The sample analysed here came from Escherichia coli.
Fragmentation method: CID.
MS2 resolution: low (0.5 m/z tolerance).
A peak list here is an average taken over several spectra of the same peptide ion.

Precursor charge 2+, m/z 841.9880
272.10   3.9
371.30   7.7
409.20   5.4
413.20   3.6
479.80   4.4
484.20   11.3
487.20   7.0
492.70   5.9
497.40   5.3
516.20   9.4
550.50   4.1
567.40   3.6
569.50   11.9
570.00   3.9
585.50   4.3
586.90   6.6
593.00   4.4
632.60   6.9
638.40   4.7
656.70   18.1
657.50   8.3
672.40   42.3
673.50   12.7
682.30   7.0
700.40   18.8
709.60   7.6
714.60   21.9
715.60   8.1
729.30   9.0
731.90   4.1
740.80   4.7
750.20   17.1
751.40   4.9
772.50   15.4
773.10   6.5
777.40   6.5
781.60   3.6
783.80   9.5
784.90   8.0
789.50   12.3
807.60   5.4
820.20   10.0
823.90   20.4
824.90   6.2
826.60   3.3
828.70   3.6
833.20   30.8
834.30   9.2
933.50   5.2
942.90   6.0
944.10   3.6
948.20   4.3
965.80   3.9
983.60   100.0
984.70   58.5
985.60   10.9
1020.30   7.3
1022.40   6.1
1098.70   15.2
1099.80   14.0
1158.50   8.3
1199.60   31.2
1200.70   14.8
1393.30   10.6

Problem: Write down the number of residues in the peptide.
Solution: Length: 17 residues.

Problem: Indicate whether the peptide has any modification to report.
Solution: None.

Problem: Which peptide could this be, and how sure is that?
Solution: ALADITDPATGAVIVKK - very high, 99%

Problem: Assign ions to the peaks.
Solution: 371.30 b4, 484.20 b5, 487.20 y4, 567.40 b6-H2O, 569.50 y5-NH3, 585.50 b6, 672.40 a7, 682.30 b7-H2O, 700.40 b7, 714.60 y7 or y14(2+), 750.20 y15(2+), 833.20 parent-H2O(2+), 983.60 y10, 984.70 y10 13C, 1098.70 y11, 1199.60 y12, 1200.70 y12 13C

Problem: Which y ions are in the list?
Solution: y4, y10, y11, y12 and y15.

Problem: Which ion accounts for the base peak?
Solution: Assignment for m/z 983.60: y10, i.e. the last 10 residues (PATGAVIVKK), charge 1+.

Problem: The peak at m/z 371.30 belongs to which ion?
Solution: Peak m/z 371.30 -> b4: the first 4 residues (ALAD), charge 1+.

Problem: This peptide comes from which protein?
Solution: Formate dehydrogenase-O major subunit (fdoG, P32176), residues 701 to 717.